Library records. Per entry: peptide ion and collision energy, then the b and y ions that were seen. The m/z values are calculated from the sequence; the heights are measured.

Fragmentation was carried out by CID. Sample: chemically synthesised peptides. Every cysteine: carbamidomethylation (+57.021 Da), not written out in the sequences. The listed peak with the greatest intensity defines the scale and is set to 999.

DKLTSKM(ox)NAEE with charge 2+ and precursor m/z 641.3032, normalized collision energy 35
244.129=30 "b2"
357.213=50 "b3"
458.261=50 "b4"
462.183=20 "y4"
503.255=20 "b9++"
519.742=40 "y9++"
545.293=70 "b5"
567.777=170 "b10++"
583.790=230 "y10++"
609.218=999 "y5"
673.388=40 "b6"
737.313=30 "y6"
824.345=80 "y7"
925.393=190 "y8"
1005.503=40 "b9"
1038.477=160 "y9"

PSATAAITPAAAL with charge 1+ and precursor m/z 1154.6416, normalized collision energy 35
357.177=40 "b4"
428.214=60 "b5"
442.266=100 "y5"
499.251=170 "b6"
543.314=120 "y6"
612.335=430 "b7"
656.398=30 "y7"
713.383=919 "b8"
727.435=30 "y8"
798.472=20 "y9"
810.436=50 "b9"
881.473=230 "b10"
899.520=10 "y10"
952.510=659 "b11"
970.557=20 "y11"
1023.547=999 "b12"

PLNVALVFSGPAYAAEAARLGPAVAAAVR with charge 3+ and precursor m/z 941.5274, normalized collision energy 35
325.187=40 "b3"
424.255=50 "b4"
487.299=20 "y5"
495.293=50 "b5"
586.367=10 "y6"
608.377=110 "b6"
611.873=60 "y13++"
707.445=150 "b7"
711.912=40 "y15++"
747.431=20 "y16++"
754.457=40 "y8"
811.478=80 "y9"
828.963=50 "y17++"
854.513=140 "b8"
864.481=50 "y18++"
913.008=220 "y19++"
924.562=270 "y10"
985.034=729 "y21++"
998.567=20 "b10"
1006.552=20 "b20++"
1035.062=10 "b21++"
1058.568=999 "y22++"
1080.664=20 "y11"
1083.589=20 "b22++"
1095.620=10 "b11"
1108.103=559 "y23++"
1151.701=20 "y12"
1164.645=360 "y24++"
1166.657=20 "b12"
1168.642=20 "b24++"
1200.163=350 "y25++"
1204.160=10 "b25++"
1239.679=20 "b26++"
1249.698=70 "y26++"
1306.719=50 "y27++"
1324.732=20 "b28++"
1329.720=10 "b13"
1351.781=10 "y14"
1363.261=20 "y28++"

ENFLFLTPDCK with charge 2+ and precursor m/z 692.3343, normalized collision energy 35
244.093=30 "b2"
307.143=80 "y2"
391.161=130 "b3"
422.170=20 "y3"
504.245=100 "b4"
519.223=999 "y4"
570.792=30 "y9++"
620.271=899 "y5"
651.314=160 "b5"
733.355=539 "y6"
764.398=220 "b6"
865.445=260 "b7"
880.423=569 "y7"
993.507=160 "y8"
1077.525=40 "b9"
1140.576=70 "y9"
1237.556=20 "b10"

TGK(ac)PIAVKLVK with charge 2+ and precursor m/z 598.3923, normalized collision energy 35
246.181=10 "y2"
329.182=310 "b3"
359.265=20 "y3"
434.305=20 "y8++"
475.805=20 "b9++"
487.360=40 "y4"
519.358=170 "y9++"
525.340=10 "b10++"
539.319=20 "b5"
547.868=40 "y10++"
586.429=30 "y5"
657.466=50 "y6"
709.424=30 "b7"
770.550=30 "y7"
867.603=999 "y8"
950.603=30 "b9"
1049.672=70 "b10"

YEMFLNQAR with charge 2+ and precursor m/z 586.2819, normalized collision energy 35
175.119=20 "y1"
246.156=100 "y2"
293.113=589 "b2"
301.174=10 "y5++"
374.215=100 "y3"
424.154=230 "b3"
440.229=240 "y7++"
488.258=480 "y4"
504.750=20 "y8++"
571.222=150 "b4"
601.342=440 "y5"
684.306=180 "b5"
748.410=589 "y6"
798.349=40 "b6"
879.451=999 "y7"
926.408=80 "b7"
997.445=60 "b8"
1008.493=20 "y8"